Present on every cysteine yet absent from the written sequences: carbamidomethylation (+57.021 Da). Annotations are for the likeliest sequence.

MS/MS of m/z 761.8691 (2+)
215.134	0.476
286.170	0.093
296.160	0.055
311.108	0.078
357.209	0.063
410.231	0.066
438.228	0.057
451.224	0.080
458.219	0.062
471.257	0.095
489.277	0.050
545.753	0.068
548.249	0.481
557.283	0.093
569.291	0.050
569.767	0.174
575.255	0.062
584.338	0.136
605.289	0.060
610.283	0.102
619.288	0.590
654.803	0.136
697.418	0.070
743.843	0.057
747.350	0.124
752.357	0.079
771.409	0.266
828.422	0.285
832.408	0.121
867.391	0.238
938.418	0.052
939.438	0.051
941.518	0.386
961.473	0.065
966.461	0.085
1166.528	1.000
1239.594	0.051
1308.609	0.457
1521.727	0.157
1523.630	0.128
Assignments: 215.134 is y2 +PV, 286.170 is y3 +A, 357.209 is y4 +A, 557.283 is y6 +EA, 605.289 is b5, 752.357 is b6 +F, 867.391 is b7 +D, 966.461 is b8 +V, 548.249 is b9 2+ +E, 1166.528 is b10 +A, 619.288 is b11 2+ +A, 1308.609 is b12 +A, 654.803 is b12 2+, 575.255 is b10-NH3 2+, 610.283 is b11-H2O 2+
Match: AFEEKFDVEAAAPV
Reliability: 99%
Error: -7.5 ppm | Explained intensity: 59% | Bond coverage: 8 of 13 | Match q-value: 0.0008

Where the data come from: The digesting enzyme was trypsin.